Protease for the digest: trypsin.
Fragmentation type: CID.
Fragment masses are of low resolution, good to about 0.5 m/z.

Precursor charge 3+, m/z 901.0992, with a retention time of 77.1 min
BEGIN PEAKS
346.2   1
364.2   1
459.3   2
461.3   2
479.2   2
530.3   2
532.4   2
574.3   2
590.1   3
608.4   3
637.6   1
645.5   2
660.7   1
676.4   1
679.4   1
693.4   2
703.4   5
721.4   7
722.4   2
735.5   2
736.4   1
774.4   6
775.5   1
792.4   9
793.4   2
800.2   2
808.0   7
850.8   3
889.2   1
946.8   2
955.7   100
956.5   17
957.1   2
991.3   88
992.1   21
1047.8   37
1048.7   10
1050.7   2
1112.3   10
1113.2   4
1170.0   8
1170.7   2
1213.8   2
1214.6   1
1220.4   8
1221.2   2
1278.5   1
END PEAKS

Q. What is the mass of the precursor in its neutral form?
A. Using (m/z − 1.00728) × 3, the mass is 2700.276 Da.

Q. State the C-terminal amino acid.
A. Arginine [R].

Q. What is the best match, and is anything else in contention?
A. FDTDEIAPLTEAGGAYYLELYHGR
ID confidence: 99%

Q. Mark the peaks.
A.
y17^2 955.7
y18^2 991.3
y19^2 1047.8
y20^2 1112.3
b7 792.4
y21^2 1170.0
y22^2 1220.4
b6 721.4
b6-H2O 703.4
b5 608.4
y15^2 850.8
b4 479.2
y8 1050.7
y14^2 800.2
y13^2 735.5
b7 13C 793.4
y4 532.4
y5 645.5
y9 1213.8
b6 13C 722.4
y9 13C 1214.6

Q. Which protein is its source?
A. Threonine synthase (SAMN02745229_03734, A0A1M6EI46, Butyrivibrio fibrisolvens), residues 85 to 108.